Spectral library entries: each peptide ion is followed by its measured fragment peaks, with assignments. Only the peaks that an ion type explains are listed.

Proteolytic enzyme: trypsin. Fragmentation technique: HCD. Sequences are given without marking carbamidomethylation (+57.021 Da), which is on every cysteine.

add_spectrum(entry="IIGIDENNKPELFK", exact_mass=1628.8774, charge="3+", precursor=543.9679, ms2=[
    (1233.631,12,"y10"),
    (1216.586,5,"y10-NH3"),
    (1118.581,5,"y9"),
    (989.548,13,"y8"),
    (875.498,9,"y7"),
    (761.463,8,"y6"),
    (758.906,10,"y13(2+)"),
    (702.365,46,"y12(2+)"),
    (693.853,9,"y12-NH3(2+)"),
    (673.854,8,"y11(2+)"),
    (633.361,38,"y5"),
    (617.313,20,"y10(2+)"),
    (559.798,6,"y9(2+)"),
    (407.266,10,"y3"),
    (294.181,27,"y2"),
    (286.139,11,"internal GID"),
    (284.199,7,"b3"),
    (245.077,9,"internal DE"),
    (243.137,8,"internal EL"),
    (229.119,5,"internal ID"),
    (227.176,19,"b2"),
    (227.102,5,"internal PE"),
    (217.082,5,"internal DE-CO"),
    (215.140,13,"internal EL-CO"),
    (201.124,8,"internal ID-CO"),
    (199.181,100,"a2"),
    (171.113,13,"internal IG")
])
Reliability: 99%